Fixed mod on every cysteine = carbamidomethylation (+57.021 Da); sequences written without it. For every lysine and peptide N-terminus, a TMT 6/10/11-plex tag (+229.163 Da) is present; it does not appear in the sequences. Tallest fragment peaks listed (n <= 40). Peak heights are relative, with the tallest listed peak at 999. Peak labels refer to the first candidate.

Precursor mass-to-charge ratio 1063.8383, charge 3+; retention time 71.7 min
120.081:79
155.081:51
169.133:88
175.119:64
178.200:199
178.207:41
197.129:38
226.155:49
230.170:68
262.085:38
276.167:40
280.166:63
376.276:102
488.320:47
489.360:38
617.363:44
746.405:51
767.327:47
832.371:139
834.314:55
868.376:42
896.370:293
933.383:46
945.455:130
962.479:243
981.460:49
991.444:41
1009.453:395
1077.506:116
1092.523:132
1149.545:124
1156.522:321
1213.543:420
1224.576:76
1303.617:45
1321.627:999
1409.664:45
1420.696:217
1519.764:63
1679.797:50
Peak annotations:
175.119: y(1)+ +R
276.167: y(2)+ +T
488.320: y(4)+ +VI
617.363: y(5)+ +E
746.405: y(6)+ +E
962.479: y(8)+ +SE
1077.506: y(9)+ +D
1224.576: y(10)+ +F
1321.627: y(11)+ +P
1420.696: y(12)+ +V
1519.764: y(13)+ +V
1679.797: y(14)+ +C
767.327: b(4)+
896.370: b(5)+ +E
1009.453: b(6)+ +I
1156.522: b(7)+ +F
1213.543: b(8)+ +G
1409.664: b(10)+ +PV
945.455: y(8)-NH3+
1303.617: y(11)-H2O+
832.371: b(5)-CH4SO+
991.444: b(6)-H2O+
1092.523: b(7)-CH4SO+
1149.545: b(8)-CH4SO+
868.376: a(5)+
981.460: a(6)+
155.081: internal GP
169.133: internal PV-CO
197.129: internal PV
262.085: internal TC
120.081: immonium F
230.170: cleaved tag
Rank 1: CM[Oxidation]TEEIFGPVTCVVPFDSEEEVITR (confidence 99%)
Molecular formula: C135[13C]4H218N31[15N]O47S3
Monoisotopic mass: 3188.4919 Da
Species: Mus musculus
Observed mass: 3188.493 Da
Residues the ladder does not order: C1-E4, P9-V10, S18-E19, V22-I23

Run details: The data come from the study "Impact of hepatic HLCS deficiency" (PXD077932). The material is from Mus musculus. The sample: run type: fraction series; material: liver; genotype: Hlcs floxed; time: 24 h fasted; tmt mix: eGFP-injected control and iCre-injected Hlcs liver knockout; fraction: 15. Protease used: trypsin. The measurements used Orbitrap Fusion Lumos as the mass spectrometer and HCD for fragmentation.